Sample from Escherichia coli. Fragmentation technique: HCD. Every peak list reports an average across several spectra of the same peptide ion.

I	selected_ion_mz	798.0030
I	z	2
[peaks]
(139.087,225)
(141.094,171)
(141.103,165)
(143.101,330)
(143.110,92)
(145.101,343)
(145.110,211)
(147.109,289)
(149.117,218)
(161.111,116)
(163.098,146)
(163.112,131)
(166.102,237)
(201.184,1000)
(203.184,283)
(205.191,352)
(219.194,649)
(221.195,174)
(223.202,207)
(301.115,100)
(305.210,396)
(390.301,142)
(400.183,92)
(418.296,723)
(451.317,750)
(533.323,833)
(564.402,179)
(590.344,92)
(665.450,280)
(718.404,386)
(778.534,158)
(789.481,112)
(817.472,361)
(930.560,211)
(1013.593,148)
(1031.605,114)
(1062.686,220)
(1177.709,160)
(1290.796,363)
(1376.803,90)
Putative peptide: (+304.21)-IN(+0.98)GQVITIK(+304.21) [very strong, 99%]
Modified residues: an iTRAQ 8-plex tag on the N-terminus, deamidation on N2 and an iTRAQ 8-plex tag on K9; Backbone bonds with an ion: 8 of 8; From protein: Large ribosomal subunit protein uL6 (rplF, P0AG55); Position in protein: 19-27; Species: Escherichia coli; Residues the ladder does not order: none
Peak identities:
internal-N(+0.98)GQ: 301.115
cleaved tag: 305.210
a1: 390.301
internal-N(+0.98)GQV: 400.183
b1: 418.296
y1: 451.317
b2: 533.323
y2: 564.402
b3: 590.344
y3: 665.450
b4: 718.404
y4: 778.534
a5: 789.481
b5: 817.472
b6: 930.560
b7-H2O: 1013.593
b7: 1031.605
y7: 1062.686
y8: 1177.709